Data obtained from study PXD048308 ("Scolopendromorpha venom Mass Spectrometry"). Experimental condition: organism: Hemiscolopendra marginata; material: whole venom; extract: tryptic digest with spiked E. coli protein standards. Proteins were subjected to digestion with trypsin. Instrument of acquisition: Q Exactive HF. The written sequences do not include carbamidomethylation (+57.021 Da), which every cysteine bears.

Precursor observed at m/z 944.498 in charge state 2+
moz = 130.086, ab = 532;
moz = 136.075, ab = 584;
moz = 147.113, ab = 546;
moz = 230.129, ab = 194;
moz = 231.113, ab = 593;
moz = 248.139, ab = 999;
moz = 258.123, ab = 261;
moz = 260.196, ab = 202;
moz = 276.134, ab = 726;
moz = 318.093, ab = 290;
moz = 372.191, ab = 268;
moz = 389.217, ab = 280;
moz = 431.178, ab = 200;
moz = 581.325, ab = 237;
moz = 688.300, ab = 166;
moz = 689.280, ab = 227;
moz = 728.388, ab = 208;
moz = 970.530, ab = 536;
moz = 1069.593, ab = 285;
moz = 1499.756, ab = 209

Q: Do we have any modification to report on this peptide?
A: None to report.

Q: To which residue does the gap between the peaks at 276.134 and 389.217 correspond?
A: It works out to 113.083, which fits leucine or isoleucine (L/I) (residue mass 113.084).

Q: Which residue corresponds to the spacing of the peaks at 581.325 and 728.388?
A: The match is phenylalanine (F): gap 147.063, residue mass 147.068.

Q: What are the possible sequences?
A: QFLSDDIVNKFTGYLK, 0.99

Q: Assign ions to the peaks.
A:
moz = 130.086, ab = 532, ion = y1-NH3;
moz = 136.075, ab = 584, ion = immonium Y;
moz = 147.113, ab = 546, ion = y1;
moz = 230.129, ab = 194, ion = n/a;
moz = 231.113, ab = 593, ion = n/a;
moz = 248.139, ab = 999, ion = a2;
moz = 258.123, ab = 261, ion = b2-H2O;
moz = 260.196, ab = 202, ion = y2;
moz = 276.134, ab = 726, ion = b2;
moz = 318.093, ab = 290, ion = internal SDD;
moz = 372.191, ab = 268, ion = b3-NH3;
moz = 389.217, ab = 280, ion = b3;
moz = 431.178, ab = 200, ion = internal LSDD;
moz = 581.325, ab = 237, ion = y5;
moz = 688.300, ab = 166, ion = b6-H2O;
moz = 689.280, ab = 227, ion = b6-NH3;
moz = 728.388, ab = 208, ion = y6;
moz = 970.530, ab = 536, ion = y8;
moz = 1069.593, ab = 285, ion = y9;
moz = 1499.756, ab = 209, ion = y13

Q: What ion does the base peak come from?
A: m/z 248.139 is assigned as a2, that is, the first 2 residues (QF), charge 1+, minus CO.

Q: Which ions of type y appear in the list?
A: y1, y2, y5, y6, y8, y9 and y13.

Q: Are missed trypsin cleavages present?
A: Yes: after K10 (1 in all).